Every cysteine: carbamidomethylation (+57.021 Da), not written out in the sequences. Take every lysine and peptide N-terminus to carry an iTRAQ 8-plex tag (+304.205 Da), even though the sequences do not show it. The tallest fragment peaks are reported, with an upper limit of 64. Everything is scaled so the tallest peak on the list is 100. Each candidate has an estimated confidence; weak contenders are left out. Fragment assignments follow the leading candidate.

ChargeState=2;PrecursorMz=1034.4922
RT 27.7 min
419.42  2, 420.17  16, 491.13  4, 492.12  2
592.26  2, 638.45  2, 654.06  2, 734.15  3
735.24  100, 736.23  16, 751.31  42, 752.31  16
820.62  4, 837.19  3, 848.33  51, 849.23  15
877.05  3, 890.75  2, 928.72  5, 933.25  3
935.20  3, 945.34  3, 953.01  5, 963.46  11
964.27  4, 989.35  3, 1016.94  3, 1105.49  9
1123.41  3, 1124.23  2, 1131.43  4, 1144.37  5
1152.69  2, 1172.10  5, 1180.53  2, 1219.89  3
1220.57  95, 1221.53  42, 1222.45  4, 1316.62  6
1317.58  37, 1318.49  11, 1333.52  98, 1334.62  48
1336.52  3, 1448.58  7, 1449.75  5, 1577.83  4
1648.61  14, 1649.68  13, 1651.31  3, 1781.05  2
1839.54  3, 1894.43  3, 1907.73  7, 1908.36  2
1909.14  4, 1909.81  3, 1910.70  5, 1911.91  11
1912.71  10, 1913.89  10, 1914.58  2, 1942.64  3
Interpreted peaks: b1+ 420.17, b2+ 491.13, a3+ 592.26, b4+ 735.24, b4+ isotope 736.23, y6+ 751.31, y6+ isotope 752.31, b5+ 848.33, b5+ isotope 849.23, y8+ 963.46, y8+ isotope 964.27, b7+ 1105.49, y9+ 1123.41, y10+ 1220.57, y10+ isotope 1221.53, y11-NH3+ 1316.62, b9+ 1317.58, b9+ isotope 1318.49, y11+ 1333.52, y11+ isotope 1334.62, y12+ 1448.58, y12+ isotope 1449.75, y14+ or b11-H2O+ 1648.61
Match: DAEDIPCPDYWGGLR, 0.99
Elemental formula: C84[13C]7H134N23[15N]O29S
Calculated mass: 2066.9674 Da
Mass error: +1.2 ppm
Explained intensity: 80%
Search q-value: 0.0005
Protein: Pyridoxamine 5'-phosphate oxidase (PDX3, P38075)
Species: Saccharomyces cerevisiae
Order not fixed by the main ion series: P8-D9, Y10-R15

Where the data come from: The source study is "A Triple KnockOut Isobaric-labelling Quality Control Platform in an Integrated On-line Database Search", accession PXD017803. Source species: Saccharomyces cerevisiae. The protease used was trypsin. The fragmentation method was CID. MS2 resolution: low (0.5 m/z tolerance).